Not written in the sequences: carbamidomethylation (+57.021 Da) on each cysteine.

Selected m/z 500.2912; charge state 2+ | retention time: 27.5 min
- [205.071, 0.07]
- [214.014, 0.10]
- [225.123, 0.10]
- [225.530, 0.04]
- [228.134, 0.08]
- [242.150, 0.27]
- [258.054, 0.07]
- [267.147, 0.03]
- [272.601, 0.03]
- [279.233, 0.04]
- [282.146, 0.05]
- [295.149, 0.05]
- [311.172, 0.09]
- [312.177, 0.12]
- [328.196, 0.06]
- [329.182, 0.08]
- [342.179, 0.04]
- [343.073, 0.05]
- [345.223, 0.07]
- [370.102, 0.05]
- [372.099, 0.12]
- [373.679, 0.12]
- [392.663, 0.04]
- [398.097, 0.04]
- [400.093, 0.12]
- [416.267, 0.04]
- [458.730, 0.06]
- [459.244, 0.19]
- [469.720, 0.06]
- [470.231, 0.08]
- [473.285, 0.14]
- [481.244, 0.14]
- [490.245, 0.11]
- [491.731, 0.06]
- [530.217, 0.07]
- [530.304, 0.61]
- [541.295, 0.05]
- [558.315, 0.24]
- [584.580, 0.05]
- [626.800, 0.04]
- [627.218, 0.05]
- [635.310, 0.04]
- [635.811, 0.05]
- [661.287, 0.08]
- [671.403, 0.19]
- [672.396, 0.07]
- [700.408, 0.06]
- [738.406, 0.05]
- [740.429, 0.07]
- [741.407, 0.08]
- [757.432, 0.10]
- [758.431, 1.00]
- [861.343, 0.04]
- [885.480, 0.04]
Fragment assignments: 312.177: y2 +HR | 459.244: y3 +F | 558.315: y4 +V | 671.403: y5 +I | 758.431: y6 +S | 242.150: b2 +AK(+42.01) | 329.182: b3 +S | 295.149: y2-17 | 741.407: y6-17 | 225.123: b2-17 | 311.172: b3-18
Leading candidate: AK(+42.01)SIVFHR - firm, 98%
Modifications: acetylation on K2 | Calculated monoisotopic mass: 998.5661 Da | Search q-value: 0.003 | Source protein: GTP-binding nuclear protein Ran (RAN, P62826) | Protein's organism: Homo sapiens | Neutral mass: 998.568 Da | Order not shown by the fragments: A1-K2, H7-R8

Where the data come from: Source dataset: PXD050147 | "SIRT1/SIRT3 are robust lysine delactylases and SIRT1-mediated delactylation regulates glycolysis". The sample originates from Homo sapiens. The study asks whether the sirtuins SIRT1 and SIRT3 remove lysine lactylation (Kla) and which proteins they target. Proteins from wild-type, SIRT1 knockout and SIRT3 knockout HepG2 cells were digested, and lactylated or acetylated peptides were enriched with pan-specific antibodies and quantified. The protease here was trypsin. Instrument = Q Exactive HF; fragmentation = HCD.